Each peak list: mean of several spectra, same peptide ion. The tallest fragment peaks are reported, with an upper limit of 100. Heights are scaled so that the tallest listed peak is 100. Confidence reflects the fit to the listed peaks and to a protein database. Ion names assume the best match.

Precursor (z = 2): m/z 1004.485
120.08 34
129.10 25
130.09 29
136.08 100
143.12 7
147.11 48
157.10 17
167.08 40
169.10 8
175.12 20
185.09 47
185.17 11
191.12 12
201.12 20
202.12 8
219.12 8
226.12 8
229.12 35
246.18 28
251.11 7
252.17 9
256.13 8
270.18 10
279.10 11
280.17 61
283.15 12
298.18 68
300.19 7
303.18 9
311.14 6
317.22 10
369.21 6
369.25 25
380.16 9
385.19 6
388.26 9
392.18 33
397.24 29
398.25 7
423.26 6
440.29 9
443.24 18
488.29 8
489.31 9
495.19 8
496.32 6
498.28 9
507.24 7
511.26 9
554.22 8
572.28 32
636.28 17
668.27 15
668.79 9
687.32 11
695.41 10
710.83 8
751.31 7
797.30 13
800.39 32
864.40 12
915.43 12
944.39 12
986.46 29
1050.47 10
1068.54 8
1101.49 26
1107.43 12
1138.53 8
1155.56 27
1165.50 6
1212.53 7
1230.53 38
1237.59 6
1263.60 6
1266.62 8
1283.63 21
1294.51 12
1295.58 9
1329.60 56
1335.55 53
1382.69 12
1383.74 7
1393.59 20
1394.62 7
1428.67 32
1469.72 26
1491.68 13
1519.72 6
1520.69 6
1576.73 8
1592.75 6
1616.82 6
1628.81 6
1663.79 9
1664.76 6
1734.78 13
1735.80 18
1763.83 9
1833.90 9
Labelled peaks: {"y1 +K": 147.11, "y2 +V": 246.18, "y3 +A": 317.22, "y4 +A": 388.26, "y5 +T": 489.31, "y11": 1068.54, "y12 +S": 1155.56, "y13 +Q": 1283.63, "y14 +V": 1382.69, "y15 +S": 1469.72, "b2 +LD": 229.12, "b3 +Y": 392.18, "b12": 1335.55, "y1-H2O": 129.10, "y1-NH3": 130.09, "y3-NH3": 300.19, "y12-NH3": 1138.53, "y16-NH3++": 800.39, "a2": 201.12, "immonium F": 120.08, "immonium Y": 136.08}
Matches:
1. LDYFSVQSGSNDIATAAVK, carrying a sodium ion in place of a proton (+21.982 Da) at an undetermined site | very high
Source protein: 2-isopropylmalate synthase (leuA, P09151)
Species: Escherichia coli

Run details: Derived from Escherichia coli. Fragmentation used: HCD.